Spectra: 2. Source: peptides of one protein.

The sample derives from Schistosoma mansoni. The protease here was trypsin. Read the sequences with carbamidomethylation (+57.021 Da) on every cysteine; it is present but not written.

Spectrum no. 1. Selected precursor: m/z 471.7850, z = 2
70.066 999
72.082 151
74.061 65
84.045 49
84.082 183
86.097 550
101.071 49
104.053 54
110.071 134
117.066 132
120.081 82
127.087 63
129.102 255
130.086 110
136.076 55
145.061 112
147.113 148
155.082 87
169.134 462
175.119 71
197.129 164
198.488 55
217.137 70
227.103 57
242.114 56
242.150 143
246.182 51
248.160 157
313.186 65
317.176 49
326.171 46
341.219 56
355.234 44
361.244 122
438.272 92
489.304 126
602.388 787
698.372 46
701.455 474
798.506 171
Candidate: SGPVLQLTK
Probability: 99%
Marked peaks:
70.066 999 immonium P
72.082 151 immonium V
74.061 65 immonium T
84.045 49 immonium Q-NH3
84.082 183 immonium K-NH3
86.097 550 immonium L/I
101.071 49 immonium Q
104.053 54 ?
110.071 134 ?
117.066 132 a2
120.081 82 ?
127.087 63 GP-CO internal
129.102 255 y1-H2O
130.086 110 y1-NH3
136.076 55 ?
145.061 112 b2
147.113 148 y1
155.082 87 GP internal
169.134 462 PV-CO internal
175.119 71 ?
197.129 164 PV internal
198.488 55 ?
217.137 70 ?
227.103 57 ?
242.114 56 b3
242.150 143 LQ internal
246.182 51 ?
248.160 157 y2
313.186 65 ?
317.176 49 ?
326.171 46 ?
341.219 56 VLQ internal
355.234 44 LQL internal
361.244 122 y3
438.272 92 PVLQ internal
489.304 126 y4
602.388 787 y5
698.372 46 ?
701.455 474 y6
798.506 171 y7

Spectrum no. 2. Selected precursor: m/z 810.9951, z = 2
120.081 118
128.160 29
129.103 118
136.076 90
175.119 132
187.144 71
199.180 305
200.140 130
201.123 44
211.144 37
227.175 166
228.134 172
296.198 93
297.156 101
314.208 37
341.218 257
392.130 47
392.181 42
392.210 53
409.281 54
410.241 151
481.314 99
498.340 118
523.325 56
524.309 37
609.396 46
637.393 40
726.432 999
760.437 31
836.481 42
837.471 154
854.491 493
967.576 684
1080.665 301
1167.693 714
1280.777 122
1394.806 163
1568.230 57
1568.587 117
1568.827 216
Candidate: LINLSLLQPMPLLR
Probability: 99%
Marked peaks:
120.081 118 ?
128.160 29 ?
129.103 118 ?
136.076 90 ?
175.119 132 y1
187.144 71 ?
199.180 305 a2
200.140 130 IN-CO internal
201.123 44 LS internal
211.144 37 PL internal
227.175 166 b2
228.134 172 IN internal
296.198 93 LSL-H2O internal
297.156 101 ?
314.208 37 LSL internal
341.218 257 b3
392.130 47 ?
392.181 42 ?
392.210 53 ?
409.281 54 ?
410.241 151 ?
481.314 99 y4-NH3
498.340 118 y4
523.325 56 b5-H2O
524.309 37 b5-NH3
609.396 46 ?
637.393 40 b6-NH3
726.432 999 y6
760.437 31 ?
836.481 42 ?
837.471 154 y7-NH3
854.491 493 y7
967.576 684 y8
1080.665 301 y9
1167.693 714 y10
1280.777 122 y11
1394.806 163 ?
1568.230 57 ?
1568.587 117 ?
1568.827 216 ?

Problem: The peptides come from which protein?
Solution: Sec31-related protein (A0A3Q0KVF0).